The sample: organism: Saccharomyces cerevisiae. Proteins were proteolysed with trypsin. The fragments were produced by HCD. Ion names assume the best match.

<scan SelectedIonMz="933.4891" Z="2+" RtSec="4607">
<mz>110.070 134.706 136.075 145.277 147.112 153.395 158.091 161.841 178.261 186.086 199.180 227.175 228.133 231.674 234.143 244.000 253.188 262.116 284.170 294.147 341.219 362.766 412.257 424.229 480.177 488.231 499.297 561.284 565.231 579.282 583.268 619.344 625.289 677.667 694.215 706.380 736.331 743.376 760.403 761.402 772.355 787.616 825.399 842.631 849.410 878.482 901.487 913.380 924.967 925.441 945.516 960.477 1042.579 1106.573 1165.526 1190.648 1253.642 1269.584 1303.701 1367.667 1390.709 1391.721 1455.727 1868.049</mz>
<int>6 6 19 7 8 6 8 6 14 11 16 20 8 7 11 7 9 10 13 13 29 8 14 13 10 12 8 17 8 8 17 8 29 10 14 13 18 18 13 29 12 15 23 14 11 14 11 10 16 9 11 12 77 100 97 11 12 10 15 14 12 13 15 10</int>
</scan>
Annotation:
* 147.112 = y1
* 294.147 = y2
* 488.231 = y4
* 625.289 = y5
* 825.399 = y7
* 1106.573 = y10
* 1253.642 = y11
* 1367.667 = y12
* 227.175 = b2
* 341.219 = b3
* 412.257 = b4
* 499.297 = b5
* 760.403 = b7
* 424.229 = y4-CH4SO
* 761.402 = y7-CH4SO
* 1042.579 = y10-CH4SO
* 743.376 = b7-NH3
* 199.180 = a2
* 901.487 = p-CH4SO²⁺
* 924.967 = p-NH3²⁺
* 110.070 = immonium H
Ranking:
  LLNASNFPAITVHGHM(ox)K: 99%
Modified residues: oxidation on M16; Chemical formula: C83H132N24O23S; Matched intensity: 46%; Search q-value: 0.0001; Neutral mass: 1864.964 Da